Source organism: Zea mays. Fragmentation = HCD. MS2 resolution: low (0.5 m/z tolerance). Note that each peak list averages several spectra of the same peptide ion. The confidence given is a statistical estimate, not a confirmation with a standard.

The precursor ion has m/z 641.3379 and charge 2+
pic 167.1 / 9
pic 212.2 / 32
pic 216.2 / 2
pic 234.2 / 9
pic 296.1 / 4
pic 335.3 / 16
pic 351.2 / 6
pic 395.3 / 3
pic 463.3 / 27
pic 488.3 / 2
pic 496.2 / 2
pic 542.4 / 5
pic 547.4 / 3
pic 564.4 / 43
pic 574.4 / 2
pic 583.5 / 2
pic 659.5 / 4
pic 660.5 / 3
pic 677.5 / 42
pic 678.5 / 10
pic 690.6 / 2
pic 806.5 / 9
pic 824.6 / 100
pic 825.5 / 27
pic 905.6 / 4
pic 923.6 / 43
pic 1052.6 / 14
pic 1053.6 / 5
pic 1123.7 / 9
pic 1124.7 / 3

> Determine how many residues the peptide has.
13 residues long.

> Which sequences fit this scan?
GTAEVFLTGATSK (confident)

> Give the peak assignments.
{"b(3)-H2O": 212.2, "y(2)-H2O": 216.2, "y(2)": 234.2, "y(3)": 335.3, "y(5)": 463.3, "y(6)-NH3": 547.4, "y(6)": 564.4, "y(7)-H2O": 659.5, "y(7)": 677.5, "y(7) isotope": 678.5, "a(7)": 690.6, "y(8)-H2O": 806.5, "y(8)": 824.6, "y(8) isotope": 825.5, "y(9)-H2O": 905.6, "y(9)": 923.6, "y(10)": 1052.6, "y(10) isotope": 1053.6, "y(11)": 1123.7, "y(11) isotope": 1124.7}

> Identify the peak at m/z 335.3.
You are looking at y(3) at m/z 335.3, which corresponds to the last 3 residues (TSK), charge 1+.

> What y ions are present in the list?
y2, y3, y5, y6, y7, y8, y9, y10 and y11.